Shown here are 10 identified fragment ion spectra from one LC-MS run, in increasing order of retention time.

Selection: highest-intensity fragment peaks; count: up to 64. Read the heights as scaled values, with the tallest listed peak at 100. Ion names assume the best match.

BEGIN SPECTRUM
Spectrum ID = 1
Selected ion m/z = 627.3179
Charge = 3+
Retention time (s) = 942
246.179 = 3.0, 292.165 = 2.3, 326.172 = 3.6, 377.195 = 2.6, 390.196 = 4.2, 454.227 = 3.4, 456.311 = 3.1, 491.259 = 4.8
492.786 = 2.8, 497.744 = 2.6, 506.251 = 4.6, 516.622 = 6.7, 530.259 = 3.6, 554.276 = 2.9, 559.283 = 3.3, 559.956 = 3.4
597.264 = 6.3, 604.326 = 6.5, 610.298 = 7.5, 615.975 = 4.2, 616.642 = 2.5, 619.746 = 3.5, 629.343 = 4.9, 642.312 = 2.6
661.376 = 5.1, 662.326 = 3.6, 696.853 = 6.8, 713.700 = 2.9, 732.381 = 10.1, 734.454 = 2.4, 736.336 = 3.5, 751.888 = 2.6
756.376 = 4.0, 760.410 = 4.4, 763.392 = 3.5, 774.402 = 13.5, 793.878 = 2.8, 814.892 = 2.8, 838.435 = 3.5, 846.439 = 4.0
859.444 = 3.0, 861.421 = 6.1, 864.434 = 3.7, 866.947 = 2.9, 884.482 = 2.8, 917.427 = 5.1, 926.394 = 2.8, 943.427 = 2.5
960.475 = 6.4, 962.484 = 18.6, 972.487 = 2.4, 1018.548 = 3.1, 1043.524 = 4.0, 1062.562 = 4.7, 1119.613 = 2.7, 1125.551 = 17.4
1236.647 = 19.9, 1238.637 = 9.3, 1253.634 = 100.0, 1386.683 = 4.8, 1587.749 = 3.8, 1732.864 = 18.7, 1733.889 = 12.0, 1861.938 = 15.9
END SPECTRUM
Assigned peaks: 604.33 [y5], 760.41 [y7], 774.40 [y15++], 838.44 [y16++], 559.28 [y16+++], 1732.86 [y17], 866.95 [y17++], 610.30 [b12++], 1236.65 [y12-H2O], 917.43 [b9-H2O], 1386.68 [b14-H2O], 1587.75 [b16-NH3]
Rank 1: FGQGVHHTAGQVGKEAEK
Assignment confidence: fairly high, 90%
Lower-ranked matches: none close
Modifications: none
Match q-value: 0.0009

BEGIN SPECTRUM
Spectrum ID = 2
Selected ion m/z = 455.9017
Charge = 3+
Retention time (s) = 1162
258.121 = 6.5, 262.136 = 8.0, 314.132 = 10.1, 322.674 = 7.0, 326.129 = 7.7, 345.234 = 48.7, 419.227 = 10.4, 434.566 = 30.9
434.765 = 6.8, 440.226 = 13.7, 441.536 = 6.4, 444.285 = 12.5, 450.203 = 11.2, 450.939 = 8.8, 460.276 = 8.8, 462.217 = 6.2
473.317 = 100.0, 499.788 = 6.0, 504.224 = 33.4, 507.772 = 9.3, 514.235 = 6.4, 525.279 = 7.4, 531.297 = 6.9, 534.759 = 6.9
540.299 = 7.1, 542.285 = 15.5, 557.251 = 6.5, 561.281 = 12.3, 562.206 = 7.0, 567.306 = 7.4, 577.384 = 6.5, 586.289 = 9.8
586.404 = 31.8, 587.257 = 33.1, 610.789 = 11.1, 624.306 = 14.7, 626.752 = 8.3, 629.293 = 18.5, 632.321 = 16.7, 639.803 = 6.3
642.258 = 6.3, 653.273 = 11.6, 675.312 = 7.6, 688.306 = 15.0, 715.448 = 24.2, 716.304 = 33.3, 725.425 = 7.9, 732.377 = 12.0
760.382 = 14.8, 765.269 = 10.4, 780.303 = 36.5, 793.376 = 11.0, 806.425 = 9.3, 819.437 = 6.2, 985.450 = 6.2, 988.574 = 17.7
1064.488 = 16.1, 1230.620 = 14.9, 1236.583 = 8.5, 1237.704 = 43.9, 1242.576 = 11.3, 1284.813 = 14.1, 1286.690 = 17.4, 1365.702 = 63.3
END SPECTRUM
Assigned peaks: 473.32 [y4], 586.40 [y5], 715.45 [y6], 504.22 [b4], 780.30 [b6], 440.23 [b4-CH4SO], 587.26 [b5-CH4SO], 716.30 [b6-CH4SO], 1365.70 [precursor]
Rank 1: M(+15.99)RAEM(+15.99)ELGLRK
Assignment confidence: fairly high, 90%
Lower-ranked matches: none close
Modifications: oxidation on M1 and oxidation on M5
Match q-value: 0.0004

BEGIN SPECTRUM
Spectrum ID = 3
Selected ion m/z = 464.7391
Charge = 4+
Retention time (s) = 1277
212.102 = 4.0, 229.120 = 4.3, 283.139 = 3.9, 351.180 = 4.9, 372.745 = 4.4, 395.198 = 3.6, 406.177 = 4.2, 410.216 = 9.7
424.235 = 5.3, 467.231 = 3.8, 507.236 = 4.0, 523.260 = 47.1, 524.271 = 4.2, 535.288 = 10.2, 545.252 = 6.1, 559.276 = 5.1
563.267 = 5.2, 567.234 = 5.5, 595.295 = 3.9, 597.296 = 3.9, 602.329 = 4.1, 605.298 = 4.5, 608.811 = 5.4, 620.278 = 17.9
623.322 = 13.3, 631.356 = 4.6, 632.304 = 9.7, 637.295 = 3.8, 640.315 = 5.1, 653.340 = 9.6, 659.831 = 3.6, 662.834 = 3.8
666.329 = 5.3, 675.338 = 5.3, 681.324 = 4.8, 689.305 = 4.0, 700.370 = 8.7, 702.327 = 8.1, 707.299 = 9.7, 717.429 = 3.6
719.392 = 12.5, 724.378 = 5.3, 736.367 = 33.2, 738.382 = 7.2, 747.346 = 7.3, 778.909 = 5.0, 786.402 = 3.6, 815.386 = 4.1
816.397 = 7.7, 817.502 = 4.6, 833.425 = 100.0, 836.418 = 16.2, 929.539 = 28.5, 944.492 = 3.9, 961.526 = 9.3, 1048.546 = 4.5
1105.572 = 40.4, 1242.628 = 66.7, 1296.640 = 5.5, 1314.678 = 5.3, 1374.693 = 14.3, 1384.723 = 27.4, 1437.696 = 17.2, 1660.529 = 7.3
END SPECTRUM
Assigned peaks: 523.26 [y4], 736.37 [y6], 833.43 [y7], 961.53 [y8], 1048.55 [y9], 1105.57 [y10], 1242.63 [y11], 1384.72 [y13], 778.91 [y15++], 605.30 [y5-NH3], 816.40 [y7-NH3], 944.49 [y8-NH3], 1296.64 [y12-NH3], 608.81 [b13-H2O++], 212.10 [internal PN], 229.12 [internal VE], 410.22 [internal HGSK]
Rank 1: AVETAAAHGSKPNVYANR
Assignment confidence: high, 99%
Lower-ranked matches: none close
Modifications: none
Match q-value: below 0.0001

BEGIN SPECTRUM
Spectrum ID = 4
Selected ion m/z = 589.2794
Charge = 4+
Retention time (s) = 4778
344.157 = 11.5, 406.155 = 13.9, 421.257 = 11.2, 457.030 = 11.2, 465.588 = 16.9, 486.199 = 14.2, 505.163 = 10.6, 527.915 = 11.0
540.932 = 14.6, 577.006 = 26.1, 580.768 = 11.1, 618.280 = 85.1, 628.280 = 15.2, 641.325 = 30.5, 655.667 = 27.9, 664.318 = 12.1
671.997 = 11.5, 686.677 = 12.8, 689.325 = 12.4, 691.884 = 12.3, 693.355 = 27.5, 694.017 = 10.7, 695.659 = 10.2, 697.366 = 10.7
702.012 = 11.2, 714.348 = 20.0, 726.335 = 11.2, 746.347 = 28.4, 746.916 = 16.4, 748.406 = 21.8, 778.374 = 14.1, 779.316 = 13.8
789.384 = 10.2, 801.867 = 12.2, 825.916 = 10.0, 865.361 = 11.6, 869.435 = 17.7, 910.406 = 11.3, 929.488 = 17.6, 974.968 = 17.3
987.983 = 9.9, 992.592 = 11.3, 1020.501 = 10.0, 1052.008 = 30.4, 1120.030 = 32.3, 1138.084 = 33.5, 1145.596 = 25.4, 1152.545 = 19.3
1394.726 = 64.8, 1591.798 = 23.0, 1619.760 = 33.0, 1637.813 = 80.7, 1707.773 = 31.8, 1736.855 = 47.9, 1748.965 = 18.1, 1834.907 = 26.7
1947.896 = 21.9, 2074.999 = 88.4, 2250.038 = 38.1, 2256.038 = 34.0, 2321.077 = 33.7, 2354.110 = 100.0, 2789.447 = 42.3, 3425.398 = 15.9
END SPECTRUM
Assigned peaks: 910.41 [y7], 1152.55 [y9], 697.37 [y11++], 1637.81 [y13], 1736.86 [y14], 655.67 [y16+++], 505.16 [b4], 1020.50 [y8-H2O], 1619.76 [y13-H2O], 2075.00 [y17-H2O], 714.35 [b12-NH3++], 2354.11 [precursor]
Rank 1: NM(+15.99)QDLVEDLKNKYEDEINK
Assignment confidence: fairly high, 90%
Lower-ranked matches: none close
Modifications: oxidation on M2
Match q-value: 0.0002

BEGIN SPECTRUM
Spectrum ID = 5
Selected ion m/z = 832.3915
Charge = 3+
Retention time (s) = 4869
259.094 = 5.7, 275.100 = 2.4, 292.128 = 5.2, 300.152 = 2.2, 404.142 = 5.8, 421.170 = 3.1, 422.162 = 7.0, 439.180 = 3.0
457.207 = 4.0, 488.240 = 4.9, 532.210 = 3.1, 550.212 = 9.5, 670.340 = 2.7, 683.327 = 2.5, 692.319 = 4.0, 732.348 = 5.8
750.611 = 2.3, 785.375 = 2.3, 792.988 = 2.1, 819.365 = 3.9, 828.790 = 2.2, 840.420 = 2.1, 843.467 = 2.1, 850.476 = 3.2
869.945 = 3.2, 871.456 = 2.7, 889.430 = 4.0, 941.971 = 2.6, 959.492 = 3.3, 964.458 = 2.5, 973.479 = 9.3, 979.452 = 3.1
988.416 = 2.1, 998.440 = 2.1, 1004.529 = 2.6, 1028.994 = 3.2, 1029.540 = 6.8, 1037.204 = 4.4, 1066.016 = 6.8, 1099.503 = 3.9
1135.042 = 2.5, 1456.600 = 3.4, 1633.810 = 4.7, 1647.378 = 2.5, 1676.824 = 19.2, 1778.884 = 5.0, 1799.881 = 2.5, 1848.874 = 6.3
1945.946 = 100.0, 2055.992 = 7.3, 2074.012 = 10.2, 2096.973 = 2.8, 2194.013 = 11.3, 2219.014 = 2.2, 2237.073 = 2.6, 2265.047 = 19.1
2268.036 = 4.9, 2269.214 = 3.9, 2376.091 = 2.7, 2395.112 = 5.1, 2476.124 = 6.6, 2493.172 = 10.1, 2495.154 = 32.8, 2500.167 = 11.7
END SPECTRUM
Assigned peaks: 488.24 [y4], 1676.82 [y15], 889.43 [y16++], 1848.87 [y17], 1945.95 [y18], 973.48 [y18++], 2074.01 [y19], 2237.07 [y20], 259.09 [b2], 422.16 [b3], 550.21 [b4], 819.37 [b7], 964.46 [y18-H2O++], 2055.99 [y19-H2O], 1028.99 [y19-NH3++], 404.14 [b3-H2O], 532.21 [b4-H2O], 2495.15 [precursor], 292.13 [internal YQ], 421.17 [internal EYQ]
Rank 1: EEYQPATPGLGM(+15.99)FVEVKDPEDK
Assignment confidence: fairly high, 90%
Lower-ranked matches: none close
Modifications: oxidation on M12
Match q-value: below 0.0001

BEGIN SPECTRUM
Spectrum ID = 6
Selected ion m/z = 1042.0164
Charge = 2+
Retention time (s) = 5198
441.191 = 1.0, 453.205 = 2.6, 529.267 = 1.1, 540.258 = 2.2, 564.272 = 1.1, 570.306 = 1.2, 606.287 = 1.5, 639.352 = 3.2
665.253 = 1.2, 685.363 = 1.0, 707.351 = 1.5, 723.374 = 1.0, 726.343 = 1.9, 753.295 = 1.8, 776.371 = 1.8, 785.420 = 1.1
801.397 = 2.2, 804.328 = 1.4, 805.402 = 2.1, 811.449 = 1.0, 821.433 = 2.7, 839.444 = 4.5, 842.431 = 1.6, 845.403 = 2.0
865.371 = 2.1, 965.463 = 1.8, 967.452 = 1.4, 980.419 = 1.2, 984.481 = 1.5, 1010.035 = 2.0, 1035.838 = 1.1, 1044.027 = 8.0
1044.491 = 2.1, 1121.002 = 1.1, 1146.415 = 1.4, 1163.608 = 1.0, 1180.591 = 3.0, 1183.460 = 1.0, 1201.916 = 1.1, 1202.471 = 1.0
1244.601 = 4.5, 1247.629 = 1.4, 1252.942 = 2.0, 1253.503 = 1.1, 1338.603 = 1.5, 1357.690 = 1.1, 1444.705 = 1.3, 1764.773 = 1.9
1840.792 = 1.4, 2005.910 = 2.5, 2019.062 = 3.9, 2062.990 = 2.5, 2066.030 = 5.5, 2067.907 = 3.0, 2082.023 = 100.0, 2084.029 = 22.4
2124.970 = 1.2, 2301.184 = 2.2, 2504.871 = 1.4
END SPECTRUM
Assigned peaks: 685.36 [y6], 1244.60 [y11], 1357.69 [y12], 1444.71 [y13], 540.26 [b5], 839.44 [b8], 1180.59 [y11-CH4SO], 821.43 [b8-H2O], 811.45 [a8]
Rank 1: VPDVEVSLPSM(+15.99)EVDVQAPR
Assignment confidence: fairly high, 90%
Lower-ranked matches: none close
Modifications: oxidation on M11
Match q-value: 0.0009

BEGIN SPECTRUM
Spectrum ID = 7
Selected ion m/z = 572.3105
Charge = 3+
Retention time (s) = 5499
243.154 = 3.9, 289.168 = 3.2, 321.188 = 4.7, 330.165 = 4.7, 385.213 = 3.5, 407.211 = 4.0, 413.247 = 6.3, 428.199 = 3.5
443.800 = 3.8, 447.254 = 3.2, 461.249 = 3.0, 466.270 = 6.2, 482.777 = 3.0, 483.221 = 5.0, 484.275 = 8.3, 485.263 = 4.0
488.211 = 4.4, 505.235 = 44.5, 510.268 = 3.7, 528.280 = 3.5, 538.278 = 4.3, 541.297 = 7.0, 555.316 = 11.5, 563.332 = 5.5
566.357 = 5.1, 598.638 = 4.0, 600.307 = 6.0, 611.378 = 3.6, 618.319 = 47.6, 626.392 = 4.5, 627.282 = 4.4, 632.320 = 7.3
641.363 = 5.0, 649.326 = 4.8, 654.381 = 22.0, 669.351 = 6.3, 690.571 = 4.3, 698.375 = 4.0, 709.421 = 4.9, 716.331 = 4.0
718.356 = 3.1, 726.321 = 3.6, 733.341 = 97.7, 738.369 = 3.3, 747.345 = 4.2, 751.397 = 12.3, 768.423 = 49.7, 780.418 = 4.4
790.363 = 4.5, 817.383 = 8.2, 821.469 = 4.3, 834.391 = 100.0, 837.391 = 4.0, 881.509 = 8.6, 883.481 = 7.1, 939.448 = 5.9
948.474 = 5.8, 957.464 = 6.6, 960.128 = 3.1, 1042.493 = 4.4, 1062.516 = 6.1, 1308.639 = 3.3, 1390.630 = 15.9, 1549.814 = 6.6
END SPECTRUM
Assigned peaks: 505.24 [y4], 618.32 [y5], 733.34 [y6], 834.39 [y7], 484.28 [b4], 555.32 [b5], 654.38 [b6], 768.42 [b7], 881.51 [b8], 488.21 [y4-NH3], 600.31 [y5-H2O], 466.27 [b4-H2O], 751.40 [b7-NH3], 330.17 [internal ITD]
Rank 1: LQLEAVNITDLSENR
Assignment confidence: fairly high, 90%
Lower-ranked matches: none close
Modifications: none
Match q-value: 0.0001

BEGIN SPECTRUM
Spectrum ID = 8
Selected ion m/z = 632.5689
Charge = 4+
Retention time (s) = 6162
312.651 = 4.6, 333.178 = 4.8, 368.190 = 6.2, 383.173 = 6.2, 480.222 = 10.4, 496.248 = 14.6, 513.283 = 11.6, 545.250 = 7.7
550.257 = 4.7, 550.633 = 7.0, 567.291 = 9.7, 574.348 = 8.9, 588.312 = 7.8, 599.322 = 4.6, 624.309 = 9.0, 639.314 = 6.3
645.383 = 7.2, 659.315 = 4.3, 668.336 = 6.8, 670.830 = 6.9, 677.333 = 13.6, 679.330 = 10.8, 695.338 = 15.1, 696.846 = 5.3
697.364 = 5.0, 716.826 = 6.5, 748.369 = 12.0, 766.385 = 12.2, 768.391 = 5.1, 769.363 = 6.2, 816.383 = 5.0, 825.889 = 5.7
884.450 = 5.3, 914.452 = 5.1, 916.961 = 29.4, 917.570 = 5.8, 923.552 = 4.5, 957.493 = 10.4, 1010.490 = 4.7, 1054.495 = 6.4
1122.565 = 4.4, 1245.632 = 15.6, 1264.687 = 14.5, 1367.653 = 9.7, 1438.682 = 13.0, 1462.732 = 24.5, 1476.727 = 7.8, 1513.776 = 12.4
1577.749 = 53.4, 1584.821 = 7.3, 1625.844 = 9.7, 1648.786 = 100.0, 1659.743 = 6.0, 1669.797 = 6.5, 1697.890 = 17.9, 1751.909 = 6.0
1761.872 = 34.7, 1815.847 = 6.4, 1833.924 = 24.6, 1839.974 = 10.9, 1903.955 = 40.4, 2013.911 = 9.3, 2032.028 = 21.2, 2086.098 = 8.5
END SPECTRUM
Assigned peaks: 496.25 [y4], 567.29 [y5], 695.34 [y6], 766.39 [y7], 670.83 [y12++], 1815.85 [y16], 1513.78 [b15], 1761.87 [b17], 916.96 [b18++], 2032.03 [b20], 550.26 [y5-NH3], 677.33 [y6-H2O], 748.37 [y7-H2O]
Rank 1: AQPSASLGVGYRTQPM(+15.99)TAQAASYR
Assignment confidence: fairly high, 90%
Lower-ranked matches: none close
Modifications: oxidation on M16
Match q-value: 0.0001

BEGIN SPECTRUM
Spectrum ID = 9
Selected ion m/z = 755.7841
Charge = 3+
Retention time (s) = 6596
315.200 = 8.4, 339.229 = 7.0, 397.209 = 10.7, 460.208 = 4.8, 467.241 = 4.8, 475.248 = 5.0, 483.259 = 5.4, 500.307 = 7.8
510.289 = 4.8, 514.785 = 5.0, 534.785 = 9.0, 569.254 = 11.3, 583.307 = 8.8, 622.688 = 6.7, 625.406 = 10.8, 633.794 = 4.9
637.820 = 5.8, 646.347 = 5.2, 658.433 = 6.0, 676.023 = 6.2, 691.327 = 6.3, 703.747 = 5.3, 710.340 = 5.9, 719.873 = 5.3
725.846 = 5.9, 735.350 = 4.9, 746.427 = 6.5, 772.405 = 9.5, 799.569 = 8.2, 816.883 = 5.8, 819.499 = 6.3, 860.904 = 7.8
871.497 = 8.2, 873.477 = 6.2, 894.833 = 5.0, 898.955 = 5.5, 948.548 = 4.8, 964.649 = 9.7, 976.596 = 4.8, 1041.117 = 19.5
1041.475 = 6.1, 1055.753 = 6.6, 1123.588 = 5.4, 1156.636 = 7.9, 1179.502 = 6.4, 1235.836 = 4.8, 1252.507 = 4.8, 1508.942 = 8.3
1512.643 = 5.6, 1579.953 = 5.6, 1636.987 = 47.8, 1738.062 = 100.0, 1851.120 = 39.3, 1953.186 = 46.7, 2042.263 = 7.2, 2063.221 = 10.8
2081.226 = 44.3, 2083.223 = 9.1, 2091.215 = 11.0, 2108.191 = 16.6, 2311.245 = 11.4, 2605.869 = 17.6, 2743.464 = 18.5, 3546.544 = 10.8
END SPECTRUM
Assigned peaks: 964.65 [y9], 1508.94 [y13], 1579.95 [y14], 1636.99 [y15], 1738.06 [y16], 1851.12 [y17], 976.60 [y18++], 2081.23 [y19], 1041.12 [y19++], 2091.22 [b20], 2063.22 [y19-H2O], 397.21 [b4-H2O], 510.29 [b5-H2O]
Rank 1: ALETLTGALFQRPPLIAAVKR
Assignment confidence: fairly high, 90%
Lower-ranked matches: none close
Modifications: none
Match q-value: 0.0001

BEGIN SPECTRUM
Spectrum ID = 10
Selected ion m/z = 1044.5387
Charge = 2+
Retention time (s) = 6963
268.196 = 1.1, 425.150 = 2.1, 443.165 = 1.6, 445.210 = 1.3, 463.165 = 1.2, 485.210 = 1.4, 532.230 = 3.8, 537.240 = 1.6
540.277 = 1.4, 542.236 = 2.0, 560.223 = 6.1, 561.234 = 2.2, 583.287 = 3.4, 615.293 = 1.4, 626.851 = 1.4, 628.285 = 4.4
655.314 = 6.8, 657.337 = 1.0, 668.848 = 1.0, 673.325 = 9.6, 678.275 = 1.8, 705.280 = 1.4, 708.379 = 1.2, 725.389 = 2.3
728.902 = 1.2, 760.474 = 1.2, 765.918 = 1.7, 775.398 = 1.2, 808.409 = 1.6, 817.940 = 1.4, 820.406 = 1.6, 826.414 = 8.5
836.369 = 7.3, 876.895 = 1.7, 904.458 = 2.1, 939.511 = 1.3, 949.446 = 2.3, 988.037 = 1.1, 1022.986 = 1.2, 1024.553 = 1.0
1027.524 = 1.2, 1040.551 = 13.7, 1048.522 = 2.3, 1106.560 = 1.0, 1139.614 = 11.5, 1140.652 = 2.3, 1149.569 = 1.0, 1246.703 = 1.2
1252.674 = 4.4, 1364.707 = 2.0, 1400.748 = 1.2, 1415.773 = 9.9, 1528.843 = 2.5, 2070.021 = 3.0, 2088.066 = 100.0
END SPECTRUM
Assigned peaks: 583.29 [y5], 826.41 [y8], 939.51 [y9], 1040.55 [y10], 1139.61 [y11], 626.85 [y12++], 1415.77 [y13], 708.38 [y13++], 1528.84 [y14], 560.22 [b7], 673.33 [b8], 836.37 [b9], 949.45 [b10], 1048.52 [b11], 1149.57 [b12], 808.41 [y8-H2O], 655.31 [b8-H2O], 532.23 [a7], 2088.07 [precursor]
Rank 1: DGSSGGVIYLVTITAAGVDHR
Assignment confidence: fairly high, 90%
Lower-ranked matches: none close
Modifications: none
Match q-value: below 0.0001

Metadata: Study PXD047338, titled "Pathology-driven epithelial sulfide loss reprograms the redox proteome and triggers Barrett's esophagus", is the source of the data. Taxon: Homo sapiens. Sample details: material: esophageal biopsy. Protein cleavage by trypsin. These spectra were measured on timsTOF Pro 2.